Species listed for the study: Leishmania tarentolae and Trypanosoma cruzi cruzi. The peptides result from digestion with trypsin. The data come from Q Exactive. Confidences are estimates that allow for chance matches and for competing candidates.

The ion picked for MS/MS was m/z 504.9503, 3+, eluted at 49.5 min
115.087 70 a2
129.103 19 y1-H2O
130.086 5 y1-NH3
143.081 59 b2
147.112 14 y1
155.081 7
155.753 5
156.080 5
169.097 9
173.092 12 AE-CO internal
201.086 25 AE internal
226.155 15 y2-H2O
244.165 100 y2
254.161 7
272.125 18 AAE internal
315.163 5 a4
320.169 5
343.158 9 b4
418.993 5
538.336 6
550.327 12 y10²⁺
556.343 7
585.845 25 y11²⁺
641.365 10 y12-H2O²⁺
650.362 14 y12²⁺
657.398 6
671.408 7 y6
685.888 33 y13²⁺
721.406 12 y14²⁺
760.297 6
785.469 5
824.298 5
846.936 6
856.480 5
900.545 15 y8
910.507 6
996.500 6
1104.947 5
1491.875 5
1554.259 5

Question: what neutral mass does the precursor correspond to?
1511.829 Da, calculated as (m/z − 1.00728) × 3.

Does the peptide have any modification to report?
No, none.

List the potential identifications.
AAAEAAQTKVQSIPK, probability 99%

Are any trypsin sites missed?
1 skipped, after K9.

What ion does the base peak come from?
The signal at m/z 244.165 corresponds to y2, namely the last 2 residues (PK), charge 1+.